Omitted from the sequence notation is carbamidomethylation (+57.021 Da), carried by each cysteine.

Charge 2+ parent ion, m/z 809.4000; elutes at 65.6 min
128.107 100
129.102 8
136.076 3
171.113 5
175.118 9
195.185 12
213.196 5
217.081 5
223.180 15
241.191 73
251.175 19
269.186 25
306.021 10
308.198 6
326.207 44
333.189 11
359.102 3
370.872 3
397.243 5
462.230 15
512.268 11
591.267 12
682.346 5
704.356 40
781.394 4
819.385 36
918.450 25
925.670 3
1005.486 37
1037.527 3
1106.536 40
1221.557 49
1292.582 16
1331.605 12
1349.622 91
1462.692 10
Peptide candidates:
1. (+42.01)-ILGADTSVDLEETGR 80%
2. something else 20%
Observed mass: 1616.785 Da
Annotated peaks:
- 175.118: y1
- 333.189: y3
- 462.230: y4
- 591.267: y5
- 704.356: y6
- 819.385: y7
- 918.450: y8
- 1005.486: y9
- 1106.536: y10
- 1221.557: y11
- 1292.582: y12
- 1349.622: y13
- 1462.692: y14
- 269.186: b2
- 326.207: b3
- 397.243: b4
- 512.268: b5
- 1331.605: y13-H2O
- 251.175: b2-H2O
- 308.198: b3-H2O
- 682.346: b7-H2O
- 781.394: b8-H2O
- 128.107: a1
- 241.191: a2
- 171.113: LG internal
- 217.081: DT internal

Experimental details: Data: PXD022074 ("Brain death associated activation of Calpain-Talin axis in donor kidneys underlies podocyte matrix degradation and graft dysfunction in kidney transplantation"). Taxonomy: Homo sapiens. Sample conditions: run type: fraction series; material: kidney cortex biopsy, pooled; fraction: gel slice 13. Enzyme: trypsin. Instrument | Q Exactive HF.